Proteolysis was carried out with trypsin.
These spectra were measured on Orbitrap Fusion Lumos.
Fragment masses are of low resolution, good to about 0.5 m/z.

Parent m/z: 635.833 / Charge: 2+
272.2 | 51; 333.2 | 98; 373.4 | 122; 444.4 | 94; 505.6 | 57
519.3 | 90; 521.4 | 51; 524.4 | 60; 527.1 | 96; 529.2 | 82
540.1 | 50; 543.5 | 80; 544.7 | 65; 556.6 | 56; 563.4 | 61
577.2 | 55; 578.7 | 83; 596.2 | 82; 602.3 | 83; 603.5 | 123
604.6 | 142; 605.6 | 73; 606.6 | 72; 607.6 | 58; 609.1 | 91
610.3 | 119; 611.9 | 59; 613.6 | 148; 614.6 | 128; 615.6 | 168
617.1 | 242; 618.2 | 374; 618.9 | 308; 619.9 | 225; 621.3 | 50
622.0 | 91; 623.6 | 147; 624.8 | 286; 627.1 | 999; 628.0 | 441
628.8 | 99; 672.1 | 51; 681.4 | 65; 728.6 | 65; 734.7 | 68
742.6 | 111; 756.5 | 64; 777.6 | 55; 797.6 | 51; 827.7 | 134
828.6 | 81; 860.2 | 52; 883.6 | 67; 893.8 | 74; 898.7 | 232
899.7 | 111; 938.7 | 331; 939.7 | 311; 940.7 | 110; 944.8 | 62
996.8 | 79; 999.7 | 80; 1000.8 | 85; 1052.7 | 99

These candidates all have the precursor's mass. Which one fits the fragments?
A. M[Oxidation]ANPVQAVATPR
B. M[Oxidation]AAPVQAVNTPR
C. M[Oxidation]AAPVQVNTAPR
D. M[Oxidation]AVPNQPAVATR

A: M[Oxidation]ANPVQAVATPR. Match counts for b and y ions: 15 for A, 7 for B, 7 for C and 5 for D.

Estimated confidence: 99%
Annotated peaks:
y2: 272.2
y3: 373.4
y4: 444.4
y5: 543.5
y7: 742.6
y9: 938.7
y10: 1052.7
y10²⁺: 527.1
b3: 333.2
b7: 728.6
b8: 827.7
b9: 898.7
b10: 999.7
precursor-H2O²⁺: 627.1
b8 M+1: 828.6
b9 M+1: 899.7